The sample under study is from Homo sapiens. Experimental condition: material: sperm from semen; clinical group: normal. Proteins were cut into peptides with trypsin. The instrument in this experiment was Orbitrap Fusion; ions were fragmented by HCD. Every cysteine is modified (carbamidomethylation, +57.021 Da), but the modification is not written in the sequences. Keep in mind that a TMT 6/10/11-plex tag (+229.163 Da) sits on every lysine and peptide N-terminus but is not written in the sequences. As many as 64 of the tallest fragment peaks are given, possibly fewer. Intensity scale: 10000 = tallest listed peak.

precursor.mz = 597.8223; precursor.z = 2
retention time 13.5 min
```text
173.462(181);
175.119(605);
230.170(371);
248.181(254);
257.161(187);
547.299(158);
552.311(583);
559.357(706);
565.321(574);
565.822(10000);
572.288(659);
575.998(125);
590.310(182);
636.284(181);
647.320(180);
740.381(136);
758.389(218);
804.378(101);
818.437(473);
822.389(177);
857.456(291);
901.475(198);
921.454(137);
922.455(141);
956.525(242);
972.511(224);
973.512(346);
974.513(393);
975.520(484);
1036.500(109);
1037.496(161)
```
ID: M[+15.9949]GSDVSVVR
Confidence: 90%
Elemental formula: C46[13C]4H88N13[15N]O17S
Theoretical neutral mass: 1193.6277 Da
Backbone bonds with an ion: 5 of 8
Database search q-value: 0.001
From protein: Saccharopine dehydrogenase-like oxidoreductase (SCCPDH, Q8NBX0)
Termini: one end was not made by the enzyme
Ions assigned: 175.119: y1 +R, 559.357: y5, 818.437: y8 +GSD, 636.284: b4, 822.389: b6 +VS, 921.454: b7 +V, 257.161: y2-17, 572.288: b4-64, 758.389: b6-64, 804.378: b6-18, 857.456: b7-64, 956.525: b8-64, 565.822: parent-64^2+, 230.170: intact tag, 922.455: b7 iso1